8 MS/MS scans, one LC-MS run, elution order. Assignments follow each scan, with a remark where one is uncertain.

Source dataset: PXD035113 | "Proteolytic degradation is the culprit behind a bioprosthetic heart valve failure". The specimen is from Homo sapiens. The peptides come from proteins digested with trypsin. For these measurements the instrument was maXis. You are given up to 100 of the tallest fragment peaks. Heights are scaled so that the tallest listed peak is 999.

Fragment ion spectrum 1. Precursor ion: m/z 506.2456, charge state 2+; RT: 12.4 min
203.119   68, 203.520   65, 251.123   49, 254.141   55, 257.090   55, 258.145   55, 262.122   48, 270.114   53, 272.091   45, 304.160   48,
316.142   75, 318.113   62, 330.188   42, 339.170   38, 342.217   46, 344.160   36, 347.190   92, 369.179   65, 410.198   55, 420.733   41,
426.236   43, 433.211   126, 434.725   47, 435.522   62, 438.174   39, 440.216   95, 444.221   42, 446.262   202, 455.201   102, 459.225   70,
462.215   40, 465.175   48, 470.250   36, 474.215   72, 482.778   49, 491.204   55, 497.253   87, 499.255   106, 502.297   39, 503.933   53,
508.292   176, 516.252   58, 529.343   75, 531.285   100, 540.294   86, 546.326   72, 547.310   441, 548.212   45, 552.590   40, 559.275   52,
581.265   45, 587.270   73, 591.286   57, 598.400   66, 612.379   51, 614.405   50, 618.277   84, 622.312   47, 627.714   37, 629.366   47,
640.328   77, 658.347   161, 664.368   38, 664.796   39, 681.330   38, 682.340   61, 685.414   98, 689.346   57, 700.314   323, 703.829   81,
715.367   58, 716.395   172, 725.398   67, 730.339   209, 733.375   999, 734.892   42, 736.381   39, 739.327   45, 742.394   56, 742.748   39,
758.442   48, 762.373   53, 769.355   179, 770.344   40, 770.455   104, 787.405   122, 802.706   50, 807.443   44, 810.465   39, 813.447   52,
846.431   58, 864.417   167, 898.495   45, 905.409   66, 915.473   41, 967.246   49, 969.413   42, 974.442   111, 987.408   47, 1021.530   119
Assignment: FME[+57.0215]TVAEK
Conf.: 0.75
Other possibilities: anything else (0.25)
What each peak is: 251.123 -> a2 | 258.145 -> y2-H2O | 347.190 -> y3 | 446.262 -> y4 | 547.310 -> y5 | 715.367 -> y6-H2O | 733.375 -> y6 | 864.417 -> y7

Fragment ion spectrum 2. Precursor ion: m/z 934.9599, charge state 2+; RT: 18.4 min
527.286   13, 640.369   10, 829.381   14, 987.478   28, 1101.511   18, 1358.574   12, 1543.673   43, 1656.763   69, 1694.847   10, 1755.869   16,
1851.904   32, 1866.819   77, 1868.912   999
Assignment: IVLGQEQDSYGGK[+57.0215]FDR
Conf.: 0.20
Other possibilities: IVLGQEQD[+57.0215]SYGGKFDR (0.10); IVLGQEQDSYGGKFD[+57.0215]R (0.10); anything else (0.60)
The peaks do not settle the modification site.
What each peak is (top candidate): 640.369 -> b6 | 1101.511 -> y9 | 1358.574 -> y11 | 1543.673 -> y13 | 1656.763 -> y14 | 1868.912 -> p

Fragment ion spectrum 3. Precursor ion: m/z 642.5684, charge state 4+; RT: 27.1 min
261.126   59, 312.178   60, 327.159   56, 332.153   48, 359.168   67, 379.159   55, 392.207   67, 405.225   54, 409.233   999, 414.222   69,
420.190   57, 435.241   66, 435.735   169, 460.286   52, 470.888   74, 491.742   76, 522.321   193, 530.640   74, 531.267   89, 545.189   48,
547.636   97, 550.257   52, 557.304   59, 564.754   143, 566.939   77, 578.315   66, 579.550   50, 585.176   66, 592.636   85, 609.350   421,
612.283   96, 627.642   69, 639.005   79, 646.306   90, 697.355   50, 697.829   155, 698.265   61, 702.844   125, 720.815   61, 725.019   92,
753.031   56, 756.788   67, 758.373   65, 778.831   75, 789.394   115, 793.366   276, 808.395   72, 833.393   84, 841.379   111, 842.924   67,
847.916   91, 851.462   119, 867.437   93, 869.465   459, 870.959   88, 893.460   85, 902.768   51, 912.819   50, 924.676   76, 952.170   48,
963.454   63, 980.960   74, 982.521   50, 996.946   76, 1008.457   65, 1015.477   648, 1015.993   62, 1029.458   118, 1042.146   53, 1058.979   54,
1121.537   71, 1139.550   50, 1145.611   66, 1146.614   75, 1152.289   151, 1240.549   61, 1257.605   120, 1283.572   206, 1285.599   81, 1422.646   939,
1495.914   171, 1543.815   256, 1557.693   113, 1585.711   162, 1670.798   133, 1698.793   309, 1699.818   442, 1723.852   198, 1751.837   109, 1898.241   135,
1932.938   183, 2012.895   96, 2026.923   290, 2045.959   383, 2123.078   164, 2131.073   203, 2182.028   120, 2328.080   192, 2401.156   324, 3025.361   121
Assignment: FFTREPQDTYHYLP[+15.9949]FSLPHR
Conf.: 0.40
Other possibilities: anything else (0.60)
What each peak is: 312.178 -> y2 | 392.207 -> y3-NH3 | 405.225 -> internal FTR | 409.233 -> y3 | 435.241 -> y7 2+ | 522.321 -> y4 | 566.939 -> b13 3+ | 609.350 -> y5 | 758.373 -> y18 3+ | 793.366 -> b12 2+ | 841.379 -> b13-NH3 2+ | 851.462 -> y7-H2O | 869.465 -> y7 | 1145.611 -> y9 | 1146.614 -> y9 isotope | 1257.605 -> a10 | 1285.599 -> b10 | 1422.646 -> b11 | 1585.711 -> b12 | 1670.798 -> a13 | 1698.793 -> b13 | 2045.959 -> b16

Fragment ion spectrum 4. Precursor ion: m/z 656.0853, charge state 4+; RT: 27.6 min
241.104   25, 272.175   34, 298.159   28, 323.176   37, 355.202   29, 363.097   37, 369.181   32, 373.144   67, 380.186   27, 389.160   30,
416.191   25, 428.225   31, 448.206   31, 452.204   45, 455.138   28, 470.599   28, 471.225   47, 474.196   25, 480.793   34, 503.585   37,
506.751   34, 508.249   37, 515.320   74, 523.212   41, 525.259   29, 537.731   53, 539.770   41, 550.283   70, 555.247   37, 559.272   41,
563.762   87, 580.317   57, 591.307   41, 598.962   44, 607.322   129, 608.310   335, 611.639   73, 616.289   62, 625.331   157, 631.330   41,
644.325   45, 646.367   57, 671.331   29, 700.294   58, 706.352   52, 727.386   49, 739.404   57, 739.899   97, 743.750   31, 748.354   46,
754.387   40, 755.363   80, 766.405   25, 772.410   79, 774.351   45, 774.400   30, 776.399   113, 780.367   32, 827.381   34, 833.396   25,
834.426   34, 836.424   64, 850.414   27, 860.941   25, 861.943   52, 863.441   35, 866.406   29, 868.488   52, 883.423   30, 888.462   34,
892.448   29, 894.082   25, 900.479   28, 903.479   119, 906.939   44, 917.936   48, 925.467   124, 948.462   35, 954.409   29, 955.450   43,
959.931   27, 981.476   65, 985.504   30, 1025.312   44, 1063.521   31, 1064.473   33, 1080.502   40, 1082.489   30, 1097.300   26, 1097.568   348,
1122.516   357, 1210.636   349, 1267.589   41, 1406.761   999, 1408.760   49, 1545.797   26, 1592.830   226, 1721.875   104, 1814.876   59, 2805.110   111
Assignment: QKPDGVFQEDAPVIH[+57.0215]QEMIGGLR
Conf.: 0.75
Other possibilities: anything else (0.25)
What each peak is: 369.181 -> internal PDGV | 508.249 -> b5-H2O | 515.320 -> y5 | 563.762 -> b10-H2O 2+ | 607.322 -> b6-H2O | 608.310 -> b6-NH3 | 625.331 -> b6 | 646.367 -> y6 | 706.352 -> b13 2+ | 739.404 -> y13 2+ | 739.899 -> y13 2+ isotope | 754.387 -> b7-H2O | 755.363 -> b7-NH3 | 772.410 -> b7 | 883.423 -> b8-NH3 | 903.479 -> y8 | 925.467 -> y16 2+ | 1097.568 -> y9 | 1210.636 -> y10 | 1406.761 -> y12 | 1592.830 -> y14 | 1721.875 -> y15

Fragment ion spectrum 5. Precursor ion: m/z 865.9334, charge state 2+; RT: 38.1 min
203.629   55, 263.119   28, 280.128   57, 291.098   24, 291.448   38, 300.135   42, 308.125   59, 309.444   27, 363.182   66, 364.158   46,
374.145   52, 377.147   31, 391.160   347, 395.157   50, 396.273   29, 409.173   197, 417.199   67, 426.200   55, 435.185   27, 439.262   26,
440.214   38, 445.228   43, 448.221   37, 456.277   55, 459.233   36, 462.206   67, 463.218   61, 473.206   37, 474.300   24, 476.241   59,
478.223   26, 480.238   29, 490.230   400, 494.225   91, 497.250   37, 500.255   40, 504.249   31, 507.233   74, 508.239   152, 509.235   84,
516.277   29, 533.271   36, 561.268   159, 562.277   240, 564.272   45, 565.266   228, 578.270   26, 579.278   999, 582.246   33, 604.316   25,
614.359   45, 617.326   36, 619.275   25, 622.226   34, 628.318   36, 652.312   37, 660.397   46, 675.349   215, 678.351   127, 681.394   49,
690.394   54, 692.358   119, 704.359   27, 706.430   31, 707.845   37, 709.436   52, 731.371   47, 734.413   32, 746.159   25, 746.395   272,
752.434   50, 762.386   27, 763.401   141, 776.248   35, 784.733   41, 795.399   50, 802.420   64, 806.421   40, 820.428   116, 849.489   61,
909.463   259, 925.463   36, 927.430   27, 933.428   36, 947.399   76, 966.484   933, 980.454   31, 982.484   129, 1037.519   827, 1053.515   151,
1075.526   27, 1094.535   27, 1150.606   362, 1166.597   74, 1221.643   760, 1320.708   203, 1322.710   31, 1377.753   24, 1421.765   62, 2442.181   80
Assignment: [+43.0058]-SYTVAIAGYALAQM[+15.9949]GR
Conf.: 0.40
Other possibilities: anything else (0.60)
What each peak is: 377.147 -> b3-H2O | 395.157 -> b3 | 494.225 -> b4 | 507.233 -> y4 | 565.266 -> b5 | 578.270 -> y5 | 678.351 -> b6 | 731.371 -> b7-H2O | 762.386 -> y7 | 925.463 -> y8 | 982.484 -> y9 | 1053.515 -> y10 | 1166.597 -> y11

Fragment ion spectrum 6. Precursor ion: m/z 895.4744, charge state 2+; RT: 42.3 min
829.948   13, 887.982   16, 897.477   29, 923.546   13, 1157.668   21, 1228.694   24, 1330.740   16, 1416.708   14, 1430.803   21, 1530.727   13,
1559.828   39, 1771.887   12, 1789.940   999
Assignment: none found

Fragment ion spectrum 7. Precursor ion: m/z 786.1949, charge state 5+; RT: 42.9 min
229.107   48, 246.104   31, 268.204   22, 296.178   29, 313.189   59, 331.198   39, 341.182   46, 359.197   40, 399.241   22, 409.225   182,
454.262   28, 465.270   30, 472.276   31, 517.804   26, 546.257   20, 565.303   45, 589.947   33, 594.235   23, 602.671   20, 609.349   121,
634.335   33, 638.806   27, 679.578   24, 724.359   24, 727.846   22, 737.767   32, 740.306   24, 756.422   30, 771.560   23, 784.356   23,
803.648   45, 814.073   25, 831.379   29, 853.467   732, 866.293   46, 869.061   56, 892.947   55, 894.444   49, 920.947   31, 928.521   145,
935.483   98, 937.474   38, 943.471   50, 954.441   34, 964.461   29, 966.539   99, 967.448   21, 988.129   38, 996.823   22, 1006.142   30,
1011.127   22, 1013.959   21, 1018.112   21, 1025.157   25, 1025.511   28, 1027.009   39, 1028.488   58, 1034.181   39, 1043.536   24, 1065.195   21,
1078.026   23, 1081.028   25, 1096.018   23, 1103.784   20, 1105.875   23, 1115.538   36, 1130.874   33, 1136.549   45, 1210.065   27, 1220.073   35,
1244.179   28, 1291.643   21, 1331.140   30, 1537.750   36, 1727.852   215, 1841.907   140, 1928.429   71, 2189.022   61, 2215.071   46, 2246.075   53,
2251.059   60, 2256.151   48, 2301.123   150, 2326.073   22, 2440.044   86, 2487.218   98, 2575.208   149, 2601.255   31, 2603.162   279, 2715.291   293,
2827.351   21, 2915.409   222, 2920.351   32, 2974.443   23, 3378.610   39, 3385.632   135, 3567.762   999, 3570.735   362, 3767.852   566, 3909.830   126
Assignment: ASSIIDELFQDRFFTREPQDTYHYLPFSLPHR with an M+1 precursor
Conf.: 0.90
Other possibilities: none close
Calculated monoisotopic mass: 3924.9224 Da
What each peak is: 246.104 -> b3 | 331.198 -> a4 | 341.182 -> b4-H2O | 359.197 -> b4 | 409.225 -> y3 | 454.262 -> b5-H2O | 472.276 -> b5 | 565.303 -> y9 2+ | 609.349 -> y5 | 756.422 -> y6 | 853.467 -> y7 | 966.539 -> y8 | 1025.157 -> b25 3+ | 1727.852 -> y27 2+ | 3567.762 -> y28 | 3767.852 -> y30

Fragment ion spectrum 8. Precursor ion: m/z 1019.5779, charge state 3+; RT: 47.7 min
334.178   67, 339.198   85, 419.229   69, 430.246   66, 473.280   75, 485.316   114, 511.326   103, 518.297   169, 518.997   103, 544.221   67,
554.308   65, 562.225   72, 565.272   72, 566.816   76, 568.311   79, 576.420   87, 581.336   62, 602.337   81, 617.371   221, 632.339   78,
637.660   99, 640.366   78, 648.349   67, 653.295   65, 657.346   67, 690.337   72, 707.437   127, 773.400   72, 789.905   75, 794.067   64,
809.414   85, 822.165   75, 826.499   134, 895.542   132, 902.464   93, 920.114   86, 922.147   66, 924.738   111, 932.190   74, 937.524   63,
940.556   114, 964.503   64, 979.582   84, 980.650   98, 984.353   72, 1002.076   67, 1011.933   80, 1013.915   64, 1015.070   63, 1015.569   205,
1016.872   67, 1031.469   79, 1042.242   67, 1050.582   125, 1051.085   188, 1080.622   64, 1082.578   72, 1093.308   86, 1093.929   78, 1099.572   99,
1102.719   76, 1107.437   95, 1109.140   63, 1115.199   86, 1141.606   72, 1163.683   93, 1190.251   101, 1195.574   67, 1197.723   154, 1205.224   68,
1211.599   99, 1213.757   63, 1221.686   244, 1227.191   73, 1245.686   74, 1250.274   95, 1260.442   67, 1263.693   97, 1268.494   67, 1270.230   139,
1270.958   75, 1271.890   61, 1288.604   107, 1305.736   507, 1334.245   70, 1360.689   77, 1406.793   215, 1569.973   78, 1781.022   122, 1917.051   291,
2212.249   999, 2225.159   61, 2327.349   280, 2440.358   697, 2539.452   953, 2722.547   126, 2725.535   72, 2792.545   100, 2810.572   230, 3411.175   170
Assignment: VFSLAVNLIAIDSQVLC[+57.0215]GAVK[+57.0215]WLILEK
Conf.: 0.25
Other possibilities: VFSLAVNLIAIDSQVLC[+57.0215]GAVKWLILE[+57.0215]K (0.10); anything else (0.65)
The peaks do not settle the modification site.
What each peak is (top candidate): 334.178 -> b3 | 419.229 -> internal FSLA | 518.297 -> b5 | 617.371 -> b6 | 826.499 -> b8-H2O | 940.556 -> b9-NH3 | 1013.915 -> p-NH3 3+ | 1015.070 -> y17 2+ | 1050.582 -> y18 2+ | 1051.085 -> y18 2+ isotope | 1163.683 -> y20 2+ | 1213.757 -> y10 | 1221.686 -> b22 2+ | 1270.230 -> y22 2+ | 1305.736 -> y23 2+ | 2440.358 -> y21 | 2539.452 -> y22 | 2792.545 -> y25-H2O | 2810.572 -> y25